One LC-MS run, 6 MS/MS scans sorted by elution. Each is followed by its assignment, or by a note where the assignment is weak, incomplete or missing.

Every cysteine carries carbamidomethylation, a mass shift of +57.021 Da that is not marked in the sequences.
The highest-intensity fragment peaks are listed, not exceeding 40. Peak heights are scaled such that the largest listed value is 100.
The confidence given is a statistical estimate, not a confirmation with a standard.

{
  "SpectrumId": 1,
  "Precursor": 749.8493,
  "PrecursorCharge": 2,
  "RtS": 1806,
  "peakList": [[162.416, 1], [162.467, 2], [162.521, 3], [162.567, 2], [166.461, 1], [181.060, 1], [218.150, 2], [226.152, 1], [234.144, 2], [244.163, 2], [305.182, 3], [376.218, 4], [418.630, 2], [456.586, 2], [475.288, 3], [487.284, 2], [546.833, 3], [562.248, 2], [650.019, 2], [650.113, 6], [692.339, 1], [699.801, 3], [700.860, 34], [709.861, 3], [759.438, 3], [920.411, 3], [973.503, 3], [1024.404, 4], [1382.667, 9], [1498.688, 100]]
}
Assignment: S(ph)RSDVDVNAVASAK (0.55); or SRS(ph)DVDVNAVASAK (0.35)
The site of the modification is ambiguous.
Assignments for the first candidate: 218.150: y(2), 305.182: y(3), 376.218: y(4), 475.288: y(5), 562.248: b(10)++, 700.860: prec-H3PO4++, 759.438: y(8), 1024.404: b(9), 1498.688: prec

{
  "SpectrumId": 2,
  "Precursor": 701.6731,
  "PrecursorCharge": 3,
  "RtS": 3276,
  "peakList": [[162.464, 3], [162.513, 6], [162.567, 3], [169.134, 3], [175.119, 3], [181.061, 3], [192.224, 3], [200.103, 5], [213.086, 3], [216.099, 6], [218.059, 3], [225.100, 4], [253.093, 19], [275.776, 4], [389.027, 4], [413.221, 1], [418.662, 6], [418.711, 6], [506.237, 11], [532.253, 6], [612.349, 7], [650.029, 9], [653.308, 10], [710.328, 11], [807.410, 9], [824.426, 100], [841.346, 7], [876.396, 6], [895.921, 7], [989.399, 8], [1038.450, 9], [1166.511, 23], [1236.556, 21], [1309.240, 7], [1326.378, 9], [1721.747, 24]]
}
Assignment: DHGPVFGPCAQIPDHTVQK (0.90)
Formula: C92H139N27O28S
Assignments: 200.103: int AQ, 213.086: int PD, 225.100: a(2), 253.093: b(2), 506.237: b(5), 612.349: y(5), 653.308: b(6), 710.328: b(7), 807.410: y(7)-NH3, 824.426: y(7), 1038.450: b(10), 1166.511: b(11)

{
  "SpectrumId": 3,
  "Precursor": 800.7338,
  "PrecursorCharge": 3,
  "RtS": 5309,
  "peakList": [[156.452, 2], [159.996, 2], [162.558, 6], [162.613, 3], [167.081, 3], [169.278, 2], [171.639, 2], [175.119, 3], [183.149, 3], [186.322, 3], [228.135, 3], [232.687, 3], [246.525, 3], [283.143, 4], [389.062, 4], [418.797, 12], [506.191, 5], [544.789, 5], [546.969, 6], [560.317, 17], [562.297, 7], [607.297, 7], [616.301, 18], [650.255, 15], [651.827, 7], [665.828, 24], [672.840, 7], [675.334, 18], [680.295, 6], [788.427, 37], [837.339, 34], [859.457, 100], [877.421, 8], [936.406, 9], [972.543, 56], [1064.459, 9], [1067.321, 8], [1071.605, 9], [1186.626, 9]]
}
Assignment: YRLEKEES(ph)VDVLAIDNTAVR (0.90)
Formula: C100H167N28O38P
Assignments: 175.119: y(1), 560.317: y(5), 562.297: b(4), 616.301: b(10)-H3PO4++, 665.828: b(11)-H3PO4++, 675.334: y(6), 788.427: y(7), 859.457: y(8), 972.543: y(9), 1071.605: y(10), 1186.626: y(11)

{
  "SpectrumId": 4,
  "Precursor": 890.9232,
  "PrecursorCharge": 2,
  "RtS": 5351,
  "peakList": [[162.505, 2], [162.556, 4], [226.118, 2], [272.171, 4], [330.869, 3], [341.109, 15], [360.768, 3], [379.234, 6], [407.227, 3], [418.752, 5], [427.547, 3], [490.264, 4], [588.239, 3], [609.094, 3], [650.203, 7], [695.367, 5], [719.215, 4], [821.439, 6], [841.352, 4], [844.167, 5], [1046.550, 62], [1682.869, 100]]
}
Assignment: (pyro)-QLS(ph)LTEPQHQANVPR (0.85)
Formula: C73H118N23O27P
Assignments: 272.171: y(2), 407.227: b(4)-H3PO4, 588.239: b(5)-H2O, 695.367: y(12)++, 821.439: y(7), 1046.550: y(9)

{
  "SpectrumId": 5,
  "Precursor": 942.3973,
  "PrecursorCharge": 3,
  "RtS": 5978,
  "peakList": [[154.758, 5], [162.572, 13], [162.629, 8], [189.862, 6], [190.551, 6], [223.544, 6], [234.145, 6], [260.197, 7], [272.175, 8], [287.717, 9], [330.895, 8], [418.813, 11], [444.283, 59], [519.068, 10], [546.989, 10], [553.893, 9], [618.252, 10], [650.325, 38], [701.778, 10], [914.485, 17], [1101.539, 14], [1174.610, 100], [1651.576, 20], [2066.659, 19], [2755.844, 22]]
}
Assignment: KQGS(ph)IDSDMEDSDYPYNENIPSIK (0.15); or KQGSIDS(ph)DMEDSDYPYNENIPSIK (0.15); or KQGSIDSDMEDSDY(ph)PYNENIPSIK (0.15); or KQGSIDSDMEDS(ph)DYPYNENIPSIK (0.10)
The site of the modification is ambiguous.
Assignments for the first candidate: 260.197: y(2), 444.283: y(4), 618.252: int PYNEN, 914.485: y(8), 1174.610: y(10), 1651.576: b(14)

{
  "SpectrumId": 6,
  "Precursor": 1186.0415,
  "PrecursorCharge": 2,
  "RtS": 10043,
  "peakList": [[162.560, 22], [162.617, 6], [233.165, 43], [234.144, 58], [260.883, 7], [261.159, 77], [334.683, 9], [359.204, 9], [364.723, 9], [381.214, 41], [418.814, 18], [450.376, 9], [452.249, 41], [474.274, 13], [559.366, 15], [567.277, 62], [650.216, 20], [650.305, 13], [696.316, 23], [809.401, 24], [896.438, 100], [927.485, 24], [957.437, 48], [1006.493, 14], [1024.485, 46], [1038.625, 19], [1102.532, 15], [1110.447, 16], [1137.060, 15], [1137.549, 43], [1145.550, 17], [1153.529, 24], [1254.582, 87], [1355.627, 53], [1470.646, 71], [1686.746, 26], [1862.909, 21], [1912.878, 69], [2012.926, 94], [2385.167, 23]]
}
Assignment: LFVGGLS(ph)FDTTEQSLEDAFSK (0.99)
Formula: C103H156N23O39P
Assignments: 233.165: a(2), 234.144: y(2), 261.159: b(2), 381.214: y(3), 452.249: y(4), 474.274: b(5), 567.277: y(5), 696.316: y(6), 809.401: y(7), 896.438: y(8), 957.437: y(18)-H3PO4++, 1006.493: y(9)-H2O, 1024.485: y(9), 1137.060: prec-H3PO4++, 1153.529: y(10), 1254.582: y(11), 1355.627: y(12), 1470.646: y(13), 1686.746: y(15)-H3PO4, 2012.926: y(19)-H3PO4

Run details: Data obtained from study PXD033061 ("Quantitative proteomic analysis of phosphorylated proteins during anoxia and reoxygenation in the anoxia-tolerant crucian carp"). Sample: Carassius carassius. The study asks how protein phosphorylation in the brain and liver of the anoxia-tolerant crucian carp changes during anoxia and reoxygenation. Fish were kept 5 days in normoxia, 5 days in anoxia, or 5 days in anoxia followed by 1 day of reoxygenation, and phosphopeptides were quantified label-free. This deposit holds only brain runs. Sample conditions: material: brain; extract: phosphopeptides (TiO2 enrichment). The digest was prepared with trypsin. Instrument = Q Exactive.